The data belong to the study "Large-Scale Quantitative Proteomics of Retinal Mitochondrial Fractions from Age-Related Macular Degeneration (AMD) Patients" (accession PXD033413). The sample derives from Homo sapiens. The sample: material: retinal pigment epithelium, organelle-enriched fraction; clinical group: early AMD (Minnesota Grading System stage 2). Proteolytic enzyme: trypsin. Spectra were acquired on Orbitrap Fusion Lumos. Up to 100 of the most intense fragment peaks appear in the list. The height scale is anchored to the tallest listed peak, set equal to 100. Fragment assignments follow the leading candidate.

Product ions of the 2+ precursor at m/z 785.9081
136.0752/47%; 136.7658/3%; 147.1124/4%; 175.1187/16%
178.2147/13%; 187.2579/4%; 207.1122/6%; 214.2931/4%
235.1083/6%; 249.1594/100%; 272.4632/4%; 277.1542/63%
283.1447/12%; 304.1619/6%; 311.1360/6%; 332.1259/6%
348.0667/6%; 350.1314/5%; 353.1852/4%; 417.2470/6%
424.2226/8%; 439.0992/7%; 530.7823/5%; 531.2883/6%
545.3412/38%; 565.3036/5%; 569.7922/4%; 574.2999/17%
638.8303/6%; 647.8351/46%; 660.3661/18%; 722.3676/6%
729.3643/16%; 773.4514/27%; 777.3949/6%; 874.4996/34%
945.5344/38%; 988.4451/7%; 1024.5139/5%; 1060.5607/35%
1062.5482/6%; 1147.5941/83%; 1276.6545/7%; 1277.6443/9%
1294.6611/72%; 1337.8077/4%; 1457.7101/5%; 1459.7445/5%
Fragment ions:
- 175.1187: y1
- 304.1619: y2
- 417.2470: y3
- 545.3412: y4
- 660.3661: y5
- 773.4514: y6
- 874.4996: y7
- 945.5344: y8
- 1060.5607: y9
- 530.7823: y9^2+
- 1147.5941: y10
- 574.2999: y10^2+
- 1294.6611: y11
- 647.8351: y11^2+
- 729.3643: y12^2+
- 277.1542: b2
- 424.2226: b3
- 1276.6545: y11-H2O
- 1277.6443: y11-NH3
- 638.8303: y11-H2O^2+
- 249.1594: a2
- 777.3949: prec-NH3^2+
- 207.1122: internal-FS-CO
- 235.1083: internal-FS
- 283.1447: internal-YF-CO
- 311.1360: internal-YF
- 332.1259: internal-FSD-H2O
- 350.1314: internal-FSD
- 136.0752: imm. Y
- 531.2883: y9^2+ M+1
Best match: LYFSDATLDKIER (confident)
Formula: C71H111N17O23
Monoisotopic mass: 1569.8039 Da
Precursor error: -1.4 ppm
Share of listed intensity explained: 89%
Bonds covered: 12 of 12
Protein: Prolow-density lipoprotein receptor-related protein 1 (LRP1, Q07954)
Measured neutral mass: 1569.802 Da
Stretches of unproven order: none